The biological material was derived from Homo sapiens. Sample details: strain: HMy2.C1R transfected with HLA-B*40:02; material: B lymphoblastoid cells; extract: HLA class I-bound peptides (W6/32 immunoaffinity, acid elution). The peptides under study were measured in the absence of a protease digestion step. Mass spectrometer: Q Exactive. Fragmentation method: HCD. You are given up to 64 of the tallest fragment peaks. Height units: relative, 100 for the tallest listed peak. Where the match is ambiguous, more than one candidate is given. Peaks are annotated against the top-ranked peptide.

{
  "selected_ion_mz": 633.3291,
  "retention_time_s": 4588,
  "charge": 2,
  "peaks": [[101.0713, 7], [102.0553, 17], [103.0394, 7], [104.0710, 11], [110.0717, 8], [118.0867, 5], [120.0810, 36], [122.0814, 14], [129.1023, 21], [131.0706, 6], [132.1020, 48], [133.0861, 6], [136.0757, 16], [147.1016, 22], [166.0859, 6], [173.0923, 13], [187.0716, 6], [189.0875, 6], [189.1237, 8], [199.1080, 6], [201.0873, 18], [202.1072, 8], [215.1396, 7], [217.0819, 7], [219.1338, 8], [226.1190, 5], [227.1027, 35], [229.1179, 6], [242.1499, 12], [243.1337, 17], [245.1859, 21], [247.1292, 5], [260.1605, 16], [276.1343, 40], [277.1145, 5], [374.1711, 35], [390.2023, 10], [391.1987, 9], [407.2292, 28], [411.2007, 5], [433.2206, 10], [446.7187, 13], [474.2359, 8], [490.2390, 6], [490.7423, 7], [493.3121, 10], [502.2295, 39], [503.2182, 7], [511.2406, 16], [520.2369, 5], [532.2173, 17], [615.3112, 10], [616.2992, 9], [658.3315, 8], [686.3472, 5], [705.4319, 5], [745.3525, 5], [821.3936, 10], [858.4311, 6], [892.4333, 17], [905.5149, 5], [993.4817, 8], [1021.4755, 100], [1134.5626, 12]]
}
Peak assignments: y1 +L (132.1020) | y2 +I (245.1859) | b3 +FER (433.2206) | b5 +PQ (658.3315) | b6 +Y (821.3936) | b6(2+) (411.2007) | b7 +A (892.4333) | b7(2+) (446.7187) | b8 +E (1021.4755) | b8(2+) (511.2406) | b9 +I (1134.5626) | a8 (993.4817) | Q immonium (101.0713) | E immonium (102.0553) | F immonium (120.0810) | Y immonium (136.0757)
Possible peptides:
  FERPQYAEIL	99%
PTMs: none
Chemical formula: C59H88N14O17
Monoisotopic mass: 1264.6452 Da
Matched intensity: 38%
Cleavages seen: 6 of 9
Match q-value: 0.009
Precursor neutral mass: 1264.644 Da
Residues the ladder does not order: F1-R3, P4-Q5